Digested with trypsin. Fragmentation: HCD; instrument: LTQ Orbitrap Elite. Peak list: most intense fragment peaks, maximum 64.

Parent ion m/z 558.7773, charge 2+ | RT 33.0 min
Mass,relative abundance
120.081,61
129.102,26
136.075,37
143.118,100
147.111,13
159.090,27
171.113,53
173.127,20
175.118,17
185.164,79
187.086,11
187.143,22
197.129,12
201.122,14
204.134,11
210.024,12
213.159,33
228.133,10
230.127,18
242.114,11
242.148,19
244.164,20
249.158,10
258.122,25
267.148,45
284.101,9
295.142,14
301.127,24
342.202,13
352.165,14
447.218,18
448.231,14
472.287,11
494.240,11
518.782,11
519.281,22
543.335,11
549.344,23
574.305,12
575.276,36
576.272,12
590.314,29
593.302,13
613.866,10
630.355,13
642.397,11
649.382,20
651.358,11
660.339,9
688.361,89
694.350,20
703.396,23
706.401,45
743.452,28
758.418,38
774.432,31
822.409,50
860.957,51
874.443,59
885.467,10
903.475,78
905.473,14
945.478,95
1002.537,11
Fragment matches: 175.118 y1; 494.240 y4; 593.302 y5; 694.350 y6; 822.409 y8; 295.142 b2; 352.165 b3; 576.272 y5-NH3; 630.355 y6-CH4SO; 905.473 y9-CH4SO; 267.148 a2; 120.081 immonium F
Sequence: FFGATVTAM[Oxidation]R
Probability: 90%
Mods: oxidation on M9
Precursor error: -3.0 ppm
Order not shown by the fragments: T7-M9